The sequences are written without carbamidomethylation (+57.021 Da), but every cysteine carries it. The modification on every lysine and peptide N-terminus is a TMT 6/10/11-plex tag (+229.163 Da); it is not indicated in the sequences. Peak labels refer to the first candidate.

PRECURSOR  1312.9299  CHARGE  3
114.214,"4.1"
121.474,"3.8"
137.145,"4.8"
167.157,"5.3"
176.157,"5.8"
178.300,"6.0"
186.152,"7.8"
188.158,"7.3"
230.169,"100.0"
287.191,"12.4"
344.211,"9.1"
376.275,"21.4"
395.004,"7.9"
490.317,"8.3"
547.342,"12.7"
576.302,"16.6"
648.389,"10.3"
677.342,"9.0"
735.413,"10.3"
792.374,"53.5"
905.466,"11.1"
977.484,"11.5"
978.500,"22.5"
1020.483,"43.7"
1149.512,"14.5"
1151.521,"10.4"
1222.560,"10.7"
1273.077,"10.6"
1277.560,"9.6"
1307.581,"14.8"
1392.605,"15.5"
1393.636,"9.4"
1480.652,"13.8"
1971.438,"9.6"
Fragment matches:
376.275,y1 +K
490.317,y2 +N
547.342,y3 +G
648.389,y4 +T
735.413,y5 +S
978.500,y7 +EN
1222.560,y9 +ED
977.484,y14++
1273.077,y19++
287.191,b1 +G
344.211,b2 +G
576.302,b4 +TM
677.342,b5 +T
792.374,b6 +D
905.466,b7 +L
1020.483,b8 +D
1149.512,b9 +E
1392.605,b11 +QD
230.169,intact tag
Interpretation: GGTMTDLDEQDDESMETTGKDEDENSTGNK
Assignment confidence: 99%
PTMs: only the fixed ones; Theoretical neutral mass: 3935.7617 Da; Intensity explained: 77%; Bonds covered: 17 of 29; Measured neutral mass: 3935.768 Da

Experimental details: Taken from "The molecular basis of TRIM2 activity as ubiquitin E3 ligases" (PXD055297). Organisms in this study: Homo sapiens and Mus musculus. Lysis, reduction/alkylation, SP3 trypsin digestion, TMT isobaric labelling, pooling, offline high pH reversed-phase fractionation; nanoLC C18 with DDA on Orbitrap Fusion Lumos, positive mode. The sample: method: TMT isobaric labelling, high pH reversed-phase fractionation, nanoLC-MS/MS DDA; fraction: fraction 3. Enzyme: trypsin. Ion dissociation was performed by HCD.